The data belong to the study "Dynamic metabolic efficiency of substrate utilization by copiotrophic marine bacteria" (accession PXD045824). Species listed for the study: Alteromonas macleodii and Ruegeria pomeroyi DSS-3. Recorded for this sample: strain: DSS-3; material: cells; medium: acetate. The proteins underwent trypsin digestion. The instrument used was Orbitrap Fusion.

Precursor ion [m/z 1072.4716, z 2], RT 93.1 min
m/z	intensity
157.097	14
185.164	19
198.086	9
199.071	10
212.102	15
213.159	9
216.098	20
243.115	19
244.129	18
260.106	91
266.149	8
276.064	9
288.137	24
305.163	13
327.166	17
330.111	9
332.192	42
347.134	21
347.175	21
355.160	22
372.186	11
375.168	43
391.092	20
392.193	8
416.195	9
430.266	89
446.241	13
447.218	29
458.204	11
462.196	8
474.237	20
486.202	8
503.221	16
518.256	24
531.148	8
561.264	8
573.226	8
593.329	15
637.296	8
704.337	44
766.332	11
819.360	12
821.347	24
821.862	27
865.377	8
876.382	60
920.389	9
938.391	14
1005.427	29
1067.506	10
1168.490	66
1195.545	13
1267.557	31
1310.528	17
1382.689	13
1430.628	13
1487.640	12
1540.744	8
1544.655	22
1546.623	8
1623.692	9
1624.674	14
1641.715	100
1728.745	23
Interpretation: GVMQSPGGYVYEGDWADGQK (99%)
PTMs: none | Mass error: -1.4 ppm | Backbone bonds with an ion: 16 of 19 | Source protein: MORN repeat protein (SPO0425, Q5LWB7) | Observed mass: 2142.929 Da | Residues the ladder does not order: G1-V2, G18-K20
Assigned peaks:
* 332.192 = y3
* 447.218 = y4
* 518.256 = y5
* 704.337 = y6
* 819.360 = y7
* 876.382 = y8
* 1005.427 = y9
* 1168.490 = y10
* 1267.557 = y11
* 1430.628 = y12
* 1487.640 = y13
* 1544.655 = y14
* 1641.715 = y15
* 1728.745 = y16
* 157.097 = b2
* 288.137 = b3
* 416.195 = b4
* 1623.692 = y15-18
* 1624.674 = y15-17
* 920.389 = y17-17^2
* 486.202 = b5-17
* 198.086 = int(QS-18)
* 212.102 = int(PGG)
* 216.098 = int(QS)
* 260.106 = int(MQ)
* 375.168 = int(PGGY)
* 637.296 = int(PGGYVY)